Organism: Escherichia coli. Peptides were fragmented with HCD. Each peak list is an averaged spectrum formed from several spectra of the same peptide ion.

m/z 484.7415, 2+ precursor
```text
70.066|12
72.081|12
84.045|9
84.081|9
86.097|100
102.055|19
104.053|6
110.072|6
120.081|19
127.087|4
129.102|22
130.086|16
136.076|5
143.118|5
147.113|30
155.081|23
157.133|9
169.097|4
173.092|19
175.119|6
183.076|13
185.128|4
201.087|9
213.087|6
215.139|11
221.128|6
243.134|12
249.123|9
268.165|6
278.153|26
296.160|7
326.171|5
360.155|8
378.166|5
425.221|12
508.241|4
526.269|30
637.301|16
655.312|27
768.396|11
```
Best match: EALETFMK
Certainty: 99%
Modifications: none; Formula: C43H69N9O14S; Intensity explained: 83%; Taxon: Escherichia coli
Fragment matches: [(84.05, "Imm-E-H2O"), (84.08, "Imm-K-NH3"), (86.10, "Imm-L/I"), (102.06, "a_1+"), (104.05, "Imm-M"), (120.08, "Imm-F"), (129.10, "y_1-H2O+"), (130.09, "y_1-NH3+"), (147.11, "y_1+"), (157.13, "internal AL-CO"), (173.09, "a_2+"), (183.08, "b_2-H2O+"), (185.13, "internal AL"), (201.09, "b_2+"), (215.14, "internal LE-CO"), (221.13, "internal TF-CO"), (243.13, "internal LE"), (249.12, "internal TF"), (278.15, "y_2+"), (296.16, "b_3-H2O+"), (360.16, "internal ETF-H2O"), (378.17, "internal ETF"), (425.22, "y_3+"), (526.27, "y_4+"), (637.30, "y_5-H2O+"), (655.31, "y_5+"), (768.40, "y_6+")]